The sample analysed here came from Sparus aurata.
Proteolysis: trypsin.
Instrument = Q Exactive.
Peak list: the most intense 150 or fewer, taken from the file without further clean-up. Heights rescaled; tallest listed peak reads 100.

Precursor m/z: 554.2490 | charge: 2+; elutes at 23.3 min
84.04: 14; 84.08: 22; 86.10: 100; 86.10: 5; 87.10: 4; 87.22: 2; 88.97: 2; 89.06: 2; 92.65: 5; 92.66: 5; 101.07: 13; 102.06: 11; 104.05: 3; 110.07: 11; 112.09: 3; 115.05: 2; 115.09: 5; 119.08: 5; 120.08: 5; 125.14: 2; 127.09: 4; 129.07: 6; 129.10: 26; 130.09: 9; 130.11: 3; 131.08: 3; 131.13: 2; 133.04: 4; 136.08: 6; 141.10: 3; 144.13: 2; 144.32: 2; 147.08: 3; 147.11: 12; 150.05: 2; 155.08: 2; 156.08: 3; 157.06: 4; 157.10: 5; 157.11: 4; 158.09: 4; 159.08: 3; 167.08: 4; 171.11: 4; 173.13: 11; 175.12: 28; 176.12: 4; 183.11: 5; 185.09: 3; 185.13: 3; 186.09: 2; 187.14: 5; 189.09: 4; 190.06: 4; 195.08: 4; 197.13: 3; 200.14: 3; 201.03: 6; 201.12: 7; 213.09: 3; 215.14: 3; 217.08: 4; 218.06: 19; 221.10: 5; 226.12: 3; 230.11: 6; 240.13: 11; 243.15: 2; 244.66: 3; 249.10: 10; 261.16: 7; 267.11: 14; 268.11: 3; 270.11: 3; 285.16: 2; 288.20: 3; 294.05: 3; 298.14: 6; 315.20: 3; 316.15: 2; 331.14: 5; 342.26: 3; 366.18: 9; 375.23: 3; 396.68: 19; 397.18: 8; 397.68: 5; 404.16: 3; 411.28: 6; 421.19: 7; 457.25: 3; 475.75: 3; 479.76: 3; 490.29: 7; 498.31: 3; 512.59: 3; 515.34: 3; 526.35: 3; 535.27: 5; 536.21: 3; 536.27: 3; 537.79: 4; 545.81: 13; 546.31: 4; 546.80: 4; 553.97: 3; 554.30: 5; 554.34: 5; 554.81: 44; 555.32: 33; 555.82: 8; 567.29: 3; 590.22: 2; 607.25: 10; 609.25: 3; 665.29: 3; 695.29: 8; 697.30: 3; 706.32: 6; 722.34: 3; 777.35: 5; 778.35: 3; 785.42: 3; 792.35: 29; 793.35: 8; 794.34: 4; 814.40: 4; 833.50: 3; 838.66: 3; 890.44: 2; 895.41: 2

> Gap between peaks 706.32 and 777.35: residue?
The gap amounts to 71.03; the matching residue is alanine (A) at residue mass 71.04.

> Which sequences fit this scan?
1) GC[+57.0215]LAVADC[+57.0215]NK	0.99

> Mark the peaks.
immonium K-NH3 at 84.08; immonium L/I at 86.10; immonium L/I iso1 at 87.10; y1-H2O at 129.10; y1-NH3 at 130.09; y1-H2O iso1 at 130.11; immonium C(cam) at 133.04; y1 at 147.11; a2 at 190.06; b2 at 218.06; y2-H2O at 243.15; y2 at 261.16; b3 at 331.14; y3-NH3 at 404.16; y3 at 421.19; y4 at 536.21; y5-NH3 at 590.22; y5 at 607.25; y6 at 706.32; y7 at 777.35; y7 iso1 at 778.35; y8 at 890.44